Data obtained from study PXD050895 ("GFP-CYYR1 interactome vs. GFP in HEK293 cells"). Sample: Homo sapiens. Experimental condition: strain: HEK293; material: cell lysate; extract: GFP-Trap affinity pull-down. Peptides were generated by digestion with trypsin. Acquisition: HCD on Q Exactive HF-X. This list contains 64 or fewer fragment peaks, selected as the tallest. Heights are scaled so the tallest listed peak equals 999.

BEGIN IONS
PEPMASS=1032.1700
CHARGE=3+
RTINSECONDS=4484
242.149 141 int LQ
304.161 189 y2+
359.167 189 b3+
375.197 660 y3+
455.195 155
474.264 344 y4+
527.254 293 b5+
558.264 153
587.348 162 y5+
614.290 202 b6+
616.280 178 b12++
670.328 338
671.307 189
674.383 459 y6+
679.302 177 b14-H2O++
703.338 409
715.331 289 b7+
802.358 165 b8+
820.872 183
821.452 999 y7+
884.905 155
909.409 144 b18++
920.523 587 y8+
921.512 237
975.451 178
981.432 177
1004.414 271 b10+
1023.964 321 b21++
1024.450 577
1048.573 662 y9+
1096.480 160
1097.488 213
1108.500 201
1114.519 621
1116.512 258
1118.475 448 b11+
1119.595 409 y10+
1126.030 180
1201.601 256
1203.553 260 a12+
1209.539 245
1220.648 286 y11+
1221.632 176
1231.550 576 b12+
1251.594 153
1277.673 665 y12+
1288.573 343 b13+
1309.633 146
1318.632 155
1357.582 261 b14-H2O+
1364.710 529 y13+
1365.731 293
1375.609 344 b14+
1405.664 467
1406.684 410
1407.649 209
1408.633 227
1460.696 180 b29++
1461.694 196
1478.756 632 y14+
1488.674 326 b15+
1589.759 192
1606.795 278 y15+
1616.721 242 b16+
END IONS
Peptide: RDSPASTSSDNLGSLQNSGTAQVFSLVAER
Est. probability: 99%
Modifications: none | Error: -2.6 ppm | Share of listed intensity explained: 62% | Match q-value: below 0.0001 | Protein match: E3 ubiquitin-protein ligase UBR3 (UBR3, Q6ZT12) | Location: 1013-1042 | Protein's organism: Homo sapiens | Measured neutral mass: 3093.488 Da | Order taken from the database: R1-S3, P4-A5, S9-D10